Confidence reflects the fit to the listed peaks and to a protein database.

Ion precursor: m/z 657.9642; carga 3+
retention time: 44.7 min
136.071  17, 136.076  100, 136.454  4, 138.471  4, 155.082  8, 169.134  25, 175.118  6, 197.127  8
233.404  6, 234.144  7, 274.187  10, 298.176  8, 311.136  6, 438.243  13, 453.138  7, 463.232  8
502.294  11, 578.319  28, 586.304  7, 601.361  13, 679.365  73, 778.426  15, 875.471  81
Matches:
- YEC(cam)NYGFYPVTGSTVSK (confidence 90%)
PTMs: carbamidomethylation on C3; Precursor error: -0.6 ppm
Explained peaks:
ion	m/z
y2 +SK	234.144
y6	578.319
y7 +T	679.365
y8 +V	778.426
y9 +P	875.471
y9(2+)	438.243
b3 +YEC(cam)	453.138
int(PV-28)	169.134
int(PV)	197.127
int(PVT)	298.176
int(FY)	311.136
imm(Y)	136.076

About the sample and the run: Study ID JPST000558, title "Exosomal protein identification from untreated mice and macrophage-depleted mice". The sample under study is from Mus musculus. Conditions of this sample: material: plasma-derived exosomes; treatment: macrophage depletion. Proteins were digested with trypsin. Instrument of acquisition: Q Exactive.